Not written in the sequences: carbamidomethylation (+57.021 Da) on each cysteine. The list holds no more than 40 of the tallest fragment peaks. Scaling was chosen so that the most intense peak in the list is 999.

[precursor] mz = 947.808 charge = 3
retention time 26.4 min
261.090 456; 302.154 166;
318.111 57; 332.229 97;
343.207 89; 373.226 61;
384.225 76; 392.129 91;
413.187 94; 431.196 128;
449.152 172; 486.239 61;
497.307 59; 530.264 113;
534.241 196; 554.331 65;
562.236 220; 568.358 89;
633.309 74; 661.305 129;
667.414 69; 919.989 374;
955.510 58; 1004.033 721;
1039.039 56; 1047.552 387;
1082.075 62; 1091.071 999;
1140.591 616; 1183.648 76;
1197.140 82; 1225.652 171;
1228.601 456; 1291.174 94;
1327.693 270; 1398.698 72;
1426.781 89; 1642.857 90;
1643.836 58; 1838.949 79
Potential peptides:
1. MEMGLVSSPAPVSEVGSGPEK[+226.0776]TIGKK (70%)
2. MEMGLVSSPAPVSEVGSGPEKTIGK[+226.0776]K (10%)
Localization is not certain.
Fragment annotation, assuming the first: 261.09 (b(2)) | 302.15 (int(MGL)) | 318.11 (int(EMG)) | 332.23 (y(3)) | 392.13 (b(3)) | 431.20 (int(EMGL)) | 449.15 (b(4)) | 534.24 (a(5)) | 562.24 (b(5)) | 633.31 (a(6)) | 661.31 (b(6)) | 919.99 (y(16) 2+) | 955.51 (y(17) 2+) | 1004.03 (y(18) 2+) | 1039.04 (y(19)-NH3 2+) | 1047.55 (y(19) 2+) | 1091.07 (y(20) 2+) | 1140.59 (y(21) 2+) | 1183.65 (y(9)) | 1197.14 (y(22) 2+) | 1225.65 (y(23) 2+) | 1291.17 (y(24) 2+) | 1327.69 (y(11)) | 1426.78 (y(12)) | 1642.86 (y(14)) | 1838.95 (y(16))

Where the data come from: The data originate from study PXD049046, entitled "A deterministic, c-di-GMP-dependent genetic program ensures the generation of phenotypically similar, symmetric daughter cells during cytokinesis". The sample derives from Myxococcus xanthus. Sample details: material: cells; treatment: biotin 100 µM and cephalexin 35 µg/ml; time: 4 h; medium: 1% CTT liquid medium; extract: streptavidin enrichment of biotinylated proteins, on-bead tryptic digest. Protein cleavage by trypsin. The peptide ions were fragmented by HCD; the mass spectrometer was Orbitrap Exploris 480.